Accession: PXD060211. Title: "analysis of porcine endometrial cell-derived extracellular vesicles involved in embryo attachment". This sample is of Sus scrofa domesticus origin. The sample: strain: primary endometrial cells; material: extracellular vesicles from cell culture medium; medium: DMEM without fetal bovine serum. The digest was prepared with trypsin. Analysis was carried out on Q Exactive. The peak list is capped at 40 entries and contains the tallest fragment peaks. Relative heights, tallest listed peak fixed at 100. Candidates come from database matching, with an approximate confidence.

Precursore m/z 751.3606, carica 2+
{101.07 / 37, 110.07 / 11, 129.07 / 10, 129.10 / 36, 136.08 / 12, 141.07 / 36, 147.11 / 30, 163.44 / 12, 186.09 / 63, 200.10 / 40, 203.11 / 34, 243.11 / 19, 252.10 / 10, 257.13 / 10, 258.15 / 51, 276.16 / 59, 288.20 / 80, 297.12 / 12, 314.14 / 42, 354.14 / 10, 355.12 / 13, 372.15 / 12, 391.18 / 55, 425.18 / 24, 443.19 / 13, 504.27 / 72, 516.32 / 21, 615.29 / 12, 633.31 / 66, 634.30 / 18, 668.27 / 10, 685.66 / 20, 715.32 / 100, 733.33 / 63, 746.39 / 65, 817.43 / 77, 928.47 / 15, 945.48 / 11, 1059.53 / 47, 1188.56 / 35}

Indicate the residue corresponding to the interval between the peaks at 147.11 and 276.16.
Difference 129.05, in line with glutamate (E) (residue mass 129.04).

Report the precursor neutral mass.
That works out to 1500.707 Da: (m/z − 1.00728) × 2.

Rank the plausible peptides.
GGAQENQALELDEK (near certain, 99%)

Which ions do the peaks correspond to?
147.11,y1
276.16,y2
391.18,y3
504.27,y4
633.31,y5
746.39,y6
817.43,y7
945.48,y8
1059.53,y9
1188.56,y10
186.09,b3
314.14,b4
443.19,b5
129.10,y1-18
258.15,y2-18
615.29,y5-18
928.47,y8-17
297.12,b4-17
425.18,b5-18
668.27,b7-17
129.07,int. GA
200.10,int. AQ
243.11,int. NQ
257.13,int. GAQ
354.14,int. QEN-18
372.15,int. QEN
101.07,immonium Q

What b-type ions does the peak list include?
b3, b4 and b5.

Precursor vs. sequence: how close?
Against the calculated m/z of 751.3601, the error is +0.7 ppm.